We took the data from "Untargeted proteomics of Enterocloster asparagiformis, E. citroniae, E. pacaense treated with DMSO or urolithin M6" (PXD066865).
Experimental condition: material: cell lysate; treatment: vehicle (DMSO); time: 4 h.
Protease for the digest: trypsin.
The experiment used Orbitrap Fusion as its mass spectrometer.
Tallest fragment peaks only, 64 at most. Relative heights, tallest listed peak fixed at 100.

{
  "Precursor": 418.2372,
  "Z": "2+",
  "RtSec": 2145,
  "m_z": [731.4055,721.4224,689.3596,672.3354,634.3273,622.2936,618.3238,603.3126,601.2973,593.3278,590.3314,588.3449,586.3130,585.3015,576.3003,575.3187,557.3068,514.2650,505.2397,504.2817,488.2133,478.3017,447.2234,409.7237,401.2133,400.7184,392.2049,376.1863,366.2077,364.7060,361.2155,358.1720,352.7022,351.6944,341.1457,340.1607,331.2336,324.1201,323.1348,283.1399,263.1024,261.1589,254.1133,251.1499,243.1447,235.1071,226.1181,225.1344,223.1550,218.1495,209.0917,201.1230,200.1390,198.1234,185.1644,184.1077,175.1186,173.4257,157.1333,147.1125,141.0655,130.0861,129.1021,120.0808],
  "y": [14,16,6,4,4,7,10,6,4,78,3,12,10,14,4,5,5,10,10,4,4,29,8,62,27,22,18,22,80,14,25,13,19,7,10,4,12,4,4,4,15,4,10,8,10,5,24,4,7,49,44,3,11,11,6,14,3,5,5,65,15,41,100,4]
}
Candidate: NKDFLAK
Est. probability: 99%
Modifications: none
Formula: C38H62N10O11
Monoisotopic mass: 834.4600 Da
Error: -0.1 ppm
Share of listed intensity explained: 64%
Backbone bonds with an ion: 6 of 6
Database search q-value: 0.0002
Precursor neutral mass: 834.460 Da
Stretches of unproven order: none
Interpreted peaks: F immonium at 120.0808, y1-H2O at 129.1021, y1-NH3 at 130.0861, y1 at 147.1125, y2-H2O at 200.1390, y2-NH3 at 201.1230, y2 at 218.1495, b2-H2O at 225.1344, b2-NH3 at 226.1181, int. DF-CO at 235.1071, b2 at 243.1447, int. FL at 261.1589, int. DF at 263.1024, y3 at 331.2336, b3-H2O at 340.1607, b3-NH3 at 341.1457, y6-NH3^2+ at 352.7022, b3 at 358.1720, y6^2+ at 361.2155, int. DFL at 376.1863, p-NH3^2+ at 409.7237, int. DFLA at 447.2234, y4 at 478.3017, b4-NH3 at 488.2133, int. KDFL at 504.2817, b4 at 505.2397, y5-H2O at 575.3187, y5-NH3 at 576.3003, a5 at 590.3314, y5 at 593.3278, b5-NH3 at 601.2973, b5 at 618.3238, b6-NH3 at 672.3354, b6 at 689.3596, y6 at 721.4224